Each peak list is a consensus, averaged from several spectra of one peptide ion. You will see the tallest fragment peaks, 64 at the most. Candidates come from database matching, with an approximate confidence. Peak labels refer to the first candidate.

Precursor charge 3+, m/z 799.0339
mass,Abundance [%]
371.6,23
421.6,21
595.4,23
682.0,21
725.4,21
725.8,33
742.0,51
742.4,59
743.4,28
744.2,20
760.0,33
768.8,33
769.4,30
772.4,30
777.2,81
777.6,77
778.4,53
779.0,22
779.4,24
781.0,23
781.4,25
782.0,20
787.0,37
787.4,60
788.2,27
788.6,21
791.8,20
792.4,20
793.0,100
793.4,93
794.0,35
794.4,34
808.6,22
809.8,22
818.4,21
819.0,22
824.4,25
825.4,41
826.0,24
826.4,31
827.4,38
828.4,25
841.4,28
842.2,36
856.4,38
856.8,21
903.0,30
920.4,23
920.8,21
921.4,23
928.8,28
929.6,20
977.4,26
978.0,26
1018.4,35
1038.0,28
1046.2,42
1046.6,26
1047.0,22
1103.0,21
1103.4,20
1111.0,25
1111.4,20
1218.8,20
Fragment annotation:
- 742.4: y5
- 743.4: y5 isotope
- 777.2: y12^2+
- 793.0: p-18^3+
- 818.4: b15-18^2+
- 824.4: b8-18 or y6-17
- 827.4: b15^2+
- 841.4: y6
- 842.2: b8
- 856.4: y14^2+
- 920.4: y15^2+
- 977.4: y16^2+
- 1046.2: b18^2+
- 1111.0: b19^2+
Putative peptide: INTLNQGTPYDYSSVM(ox)QYER
Certainty: 99%
Other candidates: n/a
Modifications: oxidation on M16; Formula: C103H155N27O37S; Calculated monoisotopic mass: 2394.0798 Da; Intensity explained: 28%; Cleavages seen: 8 of 19

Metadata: The sample comes from Danio rerio. Fragment ions were generated by CID. Fragment m/z values are accurate only to about 0.5.